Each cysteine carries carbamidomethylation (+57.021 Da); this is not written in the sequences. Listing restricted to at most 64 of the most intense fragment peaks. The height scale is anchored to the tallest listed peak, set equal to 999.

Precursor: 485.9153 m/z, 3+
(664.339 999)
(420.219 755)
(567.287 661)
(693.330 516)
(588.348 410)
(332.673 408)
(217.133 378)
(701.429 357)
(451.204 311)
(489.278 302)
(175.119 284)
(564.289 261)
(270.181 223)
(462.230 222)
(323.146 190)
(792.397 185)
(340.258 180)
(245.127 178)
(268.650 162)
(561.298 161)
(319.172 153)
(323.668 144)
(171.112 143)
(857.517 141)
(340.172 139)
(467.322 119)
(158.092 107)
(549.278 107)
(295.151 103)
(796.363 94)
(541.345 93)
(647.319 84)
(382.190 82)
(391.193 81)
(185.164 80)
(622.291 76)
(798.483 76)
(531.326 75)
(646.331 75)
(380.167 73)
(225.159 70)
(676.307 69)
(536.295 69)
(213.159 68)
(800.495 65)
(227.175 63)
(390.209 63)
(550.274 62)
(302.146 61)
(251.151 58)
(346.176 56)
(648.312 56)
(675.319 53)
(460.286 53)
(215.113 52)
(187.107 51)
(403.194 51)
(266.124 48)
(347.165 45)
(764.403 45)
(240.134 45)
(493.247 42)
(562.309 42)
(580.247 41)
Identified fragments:
158.09: a3
175.12: y1
215.11: y2-NH3
217.13: int PF-CO
245.13: int PF
266.12: int HQ
295.15: a4
302.15: y3-NH3
319.17: y3
323.15: b4
323.67: y6-H2O++
332.67: y6++
346.18: int PFT
347.17: b7++
380.17: int GGHQ
403.19: y4-NH3
420.22: y4
451.20: b5
536.30: a6
549.28: y5-H2O
564.29: b6
567.29: y5
646.33: y6-H2O
647.32: y6-NH3
664.34: y6
675.32: b7-H2O
676.31: b7-NH3
693.33: b7
764.40: a8
792.40: b8
Ranking: {"AGGHQIEVPFTSGR": 0.99}
Mods: none | Elemental formula: C63H98N20O20 | Monoisotopic mass: 1454.7266 Da | Error: -1.8 ppm | Share of listed intensity explained: 62% | Bond coverage: 9 of 13 | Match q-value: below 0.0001 | Order not shown by the fragments: A1-H4, S12-G13

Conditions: Species in the dataset: Alteromonas macleodii and Ruegeria pomeroyi DSS-3. Experimental condition: strain: DSS-3; material: cells; medium: acetate. Proteolysis: trypsin. The instrument in this experiment was Orbitrap Fusion.